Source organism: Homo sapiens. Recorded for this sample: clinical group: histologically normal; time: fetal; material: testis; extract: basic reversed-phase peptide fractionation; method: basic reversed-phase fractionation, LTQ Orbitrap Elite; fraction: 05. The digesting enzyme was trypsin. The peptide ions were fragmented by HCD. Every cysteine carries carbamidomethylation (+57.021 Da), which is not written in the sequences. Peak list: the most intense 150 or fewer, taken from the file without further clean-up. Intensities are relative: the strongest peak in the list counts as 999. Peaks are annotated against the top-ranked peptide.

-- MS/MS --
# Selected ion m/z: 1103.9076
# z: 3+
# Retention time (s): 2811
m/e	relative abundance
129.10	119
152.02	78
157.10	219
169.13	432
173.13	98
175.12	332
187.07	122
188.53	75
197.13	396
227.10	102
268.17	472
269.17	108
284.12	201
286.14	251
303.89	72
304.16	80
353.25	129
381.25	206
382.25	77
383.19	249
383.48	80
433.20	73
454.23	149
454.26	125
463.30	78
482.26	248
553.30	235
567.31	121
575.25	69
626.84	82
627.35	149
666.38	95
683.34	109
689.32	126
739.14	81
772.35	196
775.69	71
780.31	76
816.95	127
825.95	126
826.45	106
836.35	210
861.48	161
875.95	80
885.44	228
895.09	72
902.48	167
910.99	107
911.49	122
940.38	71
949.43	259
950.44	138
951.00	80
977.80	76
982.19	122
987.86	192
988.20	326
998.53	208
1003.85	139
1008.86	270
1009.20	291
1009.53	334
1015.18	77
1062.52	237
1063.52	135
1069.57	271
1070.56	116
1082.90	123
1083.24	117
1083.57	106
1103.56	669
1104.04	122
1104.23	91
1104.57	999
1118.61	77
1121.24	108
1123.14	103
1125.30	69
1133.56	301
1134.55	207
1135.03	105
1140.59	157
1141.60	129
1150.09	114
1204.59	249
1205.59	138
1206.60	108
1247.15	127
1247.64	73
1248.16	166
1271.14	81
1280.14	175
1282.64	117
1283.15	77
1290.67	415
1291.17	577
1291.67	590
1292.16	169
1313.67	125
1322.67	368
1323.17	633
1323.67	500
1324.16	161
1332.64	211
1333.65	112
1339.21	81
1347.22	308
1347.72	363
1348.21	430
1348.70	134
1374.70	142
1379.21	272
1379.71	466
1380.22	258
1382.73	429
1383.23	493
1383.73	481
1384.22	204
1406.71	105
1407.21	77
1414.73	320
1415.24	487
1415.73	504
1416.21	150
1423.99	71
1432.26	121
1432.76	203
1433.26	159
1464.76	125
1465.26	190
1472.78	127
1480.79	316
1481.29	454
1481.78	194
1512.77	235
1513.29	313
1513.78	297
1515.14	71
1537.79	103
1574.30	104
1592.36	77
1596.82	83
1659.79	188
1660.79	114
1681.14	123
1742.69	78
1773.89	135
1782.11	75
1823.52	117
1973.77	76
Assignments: 129.10: a2 | 157.10: b2 | 175.12: y1 | 268.17: internal PVA | 269.17: internal PVA iso1 | 284.12: internal GEP | 286.14: b3 | 304.16: y2 | 381.25: internal PVAL | 382.25: internal PVAL iso1 | 383.19: b4 | 433.20: y3 | 454.26: a5 | 482.26: b5 | 553.30: b6 | 666.38: b7 | 689.32: y5 | 772.35: y6-CH4SO | 816.95: b15-H2O 2+ | 825.95: b15 2+ | 826.45: b15 2+ iso1 | 836.35: y6 | 861.48: b16 2+ | 885.44: y7-CH4SO | 949.43: y7 | 950.44: y7 iso1 | 951.00: y16 2+ | 998.53: y17-H2O 2+ | 1008.86: y26 3+ | 1009.20: y26 3+ iso1 | 1009.53: y26 3+ iso2 | 1062.52: y8 | 1063.52: y8 iso1 | 1069.57: y9-CH4SO | 1133.56: y9 | 1140.59: y10-CH4SO | 1141.60: y10-CH4SO iso1 | 1150.09: y19 2+ | 1204.59: y10 | 1205.59: y10 iso1 | 1206.60: y10 iso2 | 1290.67: y22-CH4SO 2+ | 1291.17: y22-CH4SO 2+ iso1 | 1291.67: y22-CH4SO 2+ iso2 | 1313.67: y22-H2O 2+ | 1322.67: y22 2+ | 1323.17: y22 2+ iso1 | 1323.67: y22 2+ iso2 | 1324.16: y22 2+ iso3 | 1332.64: y11 | 1333.65: y11 iso1 | 1347.22: y23-CH4SO 2+ | 1347.72: y23-CH4SO 2+ iso1 | 1348.21: y23-CH4SO 2+ iso2 | 1348.70: y23-CH4SO 2+ iso3 | 1379.21: y23 2+ | 1379.71: y23 2+ iso1 | 1380.22: y23 2+ iso2 | 1382.73: y24-CH4SO 2+ | 1383.23: y24-CH4SO 2+ iso1 | 1383.73: y24-CH4SO 2+ iso2 | 1384.22: y24-CH4SO 2+ iso3 | 1414.73: y24 2+ | 1415.24: y24 2+ iso1 | 1480.79: y26-CH4SO 2+ | 1481.29: y26-CH4SO 2+ iso1 | 1512.77: y26 2+ | 1596.82: y28-H2O 2+ | 1659.79: y14 | 1660.79: y14 iso1
Sequence: VGEPVALSEEERLKLAQQQAALLM[Oxidation]QQEER
Probability: 99%
Other candidates: -
Elemental formula: C140H237N41O49S; Monoisotopic mass: 3308.7035 Da; Error: -0.8 ppm; Backbone bonds with an ion: 20 of 28; Protein: Splicing factor 3B subunit 2 (SF3B2, Q13435); Taxon: Homo sapiens; Neutral mass: 3308.701 Da; Stretches of unproven order: V1-G2, S8-E10, E11-L13, K14-L15